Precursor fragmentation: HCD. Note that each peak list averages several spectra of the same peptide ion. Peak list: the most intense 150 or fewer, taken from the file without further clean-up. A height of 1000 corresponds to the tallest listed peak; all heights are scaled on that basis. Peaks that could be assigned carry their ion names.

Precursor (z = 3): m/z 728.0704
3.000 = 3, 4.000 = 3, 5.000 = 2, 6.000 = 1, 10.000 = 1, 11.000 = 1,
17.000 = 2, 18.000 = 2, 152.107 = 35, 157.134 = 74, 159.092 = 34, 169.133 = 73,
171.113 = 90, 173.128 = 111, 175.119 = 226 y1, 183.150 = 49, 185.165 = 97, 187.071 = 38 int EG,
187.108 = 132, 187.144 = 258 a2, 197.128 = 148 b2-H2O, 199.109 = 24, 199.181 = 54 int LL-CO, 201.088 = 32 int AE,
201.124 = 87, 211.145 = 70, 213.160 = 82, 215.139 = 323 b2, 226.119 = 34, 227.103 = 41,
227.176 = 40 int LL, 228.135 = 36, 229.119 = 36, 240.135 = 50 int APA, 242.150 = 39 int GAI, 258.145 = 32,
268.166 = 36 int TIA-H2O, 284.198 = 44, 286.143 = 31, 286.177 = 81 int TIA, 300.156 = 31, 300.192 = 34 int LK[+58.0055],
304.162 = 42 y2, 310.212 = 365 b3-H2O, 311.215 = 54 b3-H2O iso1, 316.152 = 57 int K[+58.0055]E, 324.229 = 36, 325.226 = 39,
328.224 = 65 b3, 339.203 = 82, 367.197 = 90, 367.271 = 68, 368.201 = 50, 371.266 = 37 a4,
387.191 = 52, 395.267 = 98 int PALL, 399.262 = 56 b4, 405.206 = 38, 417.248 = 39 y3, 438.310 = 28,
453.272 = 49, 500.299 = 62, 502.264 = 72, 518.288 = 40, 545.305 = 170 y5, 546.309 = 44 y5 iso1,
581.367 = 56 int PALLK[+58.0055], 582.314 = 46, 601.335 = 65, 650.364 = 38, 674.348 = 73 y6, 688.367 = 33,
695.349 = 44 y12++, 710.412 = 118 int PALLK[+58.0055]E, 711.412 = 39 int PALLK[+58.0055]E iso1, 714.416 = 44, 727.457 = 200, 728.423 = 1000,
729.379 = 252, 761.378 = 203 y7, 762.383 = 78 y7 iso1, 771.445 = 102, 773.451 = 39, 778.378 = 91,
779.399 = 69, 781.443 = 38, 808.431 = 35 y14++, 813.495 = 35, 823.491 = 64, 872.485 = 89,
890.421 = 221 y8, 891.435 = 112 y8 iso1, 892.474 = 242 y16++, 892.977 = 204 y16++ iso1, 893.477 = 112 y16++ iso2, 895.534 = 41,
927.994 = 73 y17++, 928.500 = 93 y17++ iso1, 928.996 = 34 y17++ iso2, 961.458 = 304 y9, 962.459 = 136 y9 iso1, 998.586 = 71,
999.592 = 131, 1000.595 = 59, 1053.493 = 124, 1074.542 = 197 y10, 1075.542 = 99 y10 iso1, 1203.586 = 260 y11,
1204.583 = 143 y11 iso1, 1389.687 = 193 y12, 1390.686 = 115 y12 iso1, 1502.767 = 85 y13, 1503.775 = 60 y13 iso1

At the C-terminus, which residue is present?
That is arginine (R).

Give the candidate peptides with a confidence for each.
1. LTIAPALLK[+58.0055]ELAESEGAIER: very high

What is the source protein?
Transaldolase B (talB, P0A870), residues 242 to 261.

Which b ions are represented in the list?
b2, b3 and b4.

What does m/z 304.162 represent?
m/z 304.162: y2, the last 2 residues (ER), charge 1+.

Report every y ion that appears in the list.
y1, y2, y3, y5, y6, y7, y8, y9, y10, y11, y12, y13, y14, y16 and y17.